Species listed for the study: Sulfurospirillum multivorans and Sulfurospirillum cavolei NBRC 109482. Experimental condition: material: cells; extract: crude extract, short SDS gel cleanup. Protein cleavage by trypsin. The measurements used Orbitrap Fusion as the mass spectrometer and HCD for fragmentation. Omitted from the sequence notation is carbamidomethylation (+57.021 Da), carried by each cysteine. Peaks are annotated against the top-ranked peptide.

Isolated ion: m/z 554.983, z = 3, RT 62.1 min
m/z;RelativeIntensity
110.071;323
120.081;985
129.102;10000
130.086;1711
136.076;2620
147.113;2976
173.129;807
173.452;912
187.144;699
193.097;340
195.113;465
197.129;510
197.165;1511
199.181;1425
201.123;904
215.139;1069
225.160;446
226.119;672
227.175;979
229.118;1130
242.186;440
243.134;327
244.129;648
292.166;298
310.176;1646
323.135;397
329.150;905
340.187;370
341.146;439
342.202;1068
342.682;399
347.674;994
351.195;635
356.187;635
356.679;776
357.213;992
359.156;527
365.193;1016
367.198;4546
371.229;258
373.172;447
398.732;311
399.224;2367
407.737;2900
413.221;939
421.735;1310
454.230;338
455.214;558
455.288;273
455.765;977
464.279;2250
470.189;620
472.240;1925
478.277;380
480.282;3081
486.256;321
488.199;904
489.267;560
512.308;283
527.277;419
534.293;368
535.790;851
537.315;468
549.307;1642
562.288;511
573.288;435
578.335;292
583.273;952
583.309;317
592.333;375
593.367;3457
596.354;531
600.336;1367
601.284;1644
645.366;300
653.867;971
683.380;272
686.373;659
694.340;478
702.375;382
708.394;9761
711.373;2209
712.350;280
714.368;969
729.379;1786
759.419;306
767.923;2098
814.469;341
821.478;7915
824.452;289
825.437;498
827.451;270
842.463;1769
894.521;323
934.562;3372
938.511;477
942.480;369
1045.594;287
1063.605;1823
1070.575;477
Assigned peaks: 147.113 [y1] | 310.176 [y2] | 367.198 [y3] | 480.282 [y4] | 593.367 [y5] | 708.394 [y6] | 821.478 [y7] | 934.562 [y8] | 1063.605 [y9] | 596.354 [y10++] | 653.867 [y11++] | 767.923 [y13++] | 242.186 [b2] | 357.213 [b3] | 472.240 [b4] | 600.336 [b5] | 729.379 [b6] | 365.193 [b6++] | 842.463 [b7] | 421.735 [b7++] | 478.277 [b8++] | 1070.575 [b9] | 535.790 [b9++] | 592.333 [b10++] | 129.102 [y1-H2O] | 130.086 [y1-NH3] | 292.166 [y2-H2O] | 1045.594 [y9-H2O] | 702.375 [y12-H2O++] | 225.160 [b2-NH3] | 340.187 [b3-NH3] | 454.230 [b4-H2O] | 455.214 [b4-NH3] | 583.309 [b5-NH3] | 712.350 [b6-NH3] | 356.187 [b6-H2O++] | 356.679 [b6-NH3++] | 824.452 [b7-H2O] | 825.437 [b7-NH3] | 413.221 [b7-NH3++] | 527.277 [b9-NH3++] | 814.469 [a7] | 549.307 [precursor-NH3+++] | 199.181 [int(II-CO)] | 201.123 [int(ID-CO)] | 215.139 [int(EI-CO)] | 227.175 [int(II)] | 229.118 [int(ID)] | 243.134 [int(EI)] | 244.129 [int(DK)] | 342.202 [int(IID)] | 359.156 [int(DDK)] | 371.229 [int(KEI)] | 373.172 [int(DKE)] | 399.224 [int(DLLG)] | 455.288 [int(IIDL)] | 486.256 [int(DKEI)] | 488.199 [int(DDKE)] | 136.076 [imm Y]
Sequence: KIDDKEIIDLLGYK
Certainty: very strong
Other candidates: nothing close
PTMs: none | Monoisotopic mass: 1661.9240 Da | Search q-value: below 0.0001 | Taxon: Sulfurospirillum multivorans | Residues whose order the peaks leave open: none